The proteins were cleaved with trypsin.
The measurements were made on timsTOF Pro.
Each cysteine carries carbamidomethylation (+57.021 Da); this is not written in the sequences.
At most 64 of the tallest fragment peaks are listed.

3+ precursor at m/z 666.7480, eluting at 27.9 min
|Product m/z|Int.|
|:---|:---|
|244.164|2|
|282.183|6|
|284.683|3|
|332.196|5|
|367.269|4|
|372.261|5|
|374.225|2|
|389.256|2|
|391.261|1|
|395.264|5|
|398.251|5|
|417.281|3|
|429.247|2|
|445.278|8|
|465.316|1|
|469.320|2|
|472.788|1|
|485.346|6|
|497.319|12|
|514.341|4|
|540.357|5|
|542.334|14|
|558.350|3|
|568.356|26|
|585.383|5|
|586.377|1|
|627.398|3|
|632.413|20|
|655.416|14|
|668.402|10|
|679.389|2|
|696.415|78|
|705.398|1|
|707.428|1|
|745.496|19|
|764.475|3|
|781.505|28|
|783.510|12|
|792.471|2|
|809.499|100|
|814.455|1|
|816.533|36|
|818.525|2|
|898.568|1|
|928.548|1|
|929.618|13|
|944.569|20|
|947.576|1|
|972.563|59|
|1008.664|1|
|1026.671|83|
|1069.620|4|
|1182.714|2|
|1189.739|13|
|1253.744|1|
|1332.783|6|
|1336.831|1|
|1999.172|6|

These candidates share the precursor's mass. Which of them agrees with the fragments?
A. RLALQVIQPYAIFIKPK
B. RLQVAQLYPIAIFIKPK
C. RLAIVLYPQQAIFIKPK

RLQVAQLYPIAIFIKPK, choice B.

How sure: secure
Fragment assignments:
y2	244.164
int(PIA)	282.183
b5++	284.683
int(AIF)	332.196
y3	372.261
int(FIK)	389.256
int(PIAI)	395.264
b3	398.251
int(IAIF)	445.278
y8++	465.316
y4	485.346
b4	497.319
int(PIAIF)	542.334
b5	568.356
y5	632.413
int(PIAIFI)	655.416
b6-NH3	679.389
b6	696.415
y12-NH3++	707.428
y6	745.496
a7	781.505
b7-NH3	792.471
b7	809.499
y7	816.533
y8	929.618
a8	944.569
b8	972.563
y9	1026.671
b9	1069.620
y10	1189.739
b11	1253.744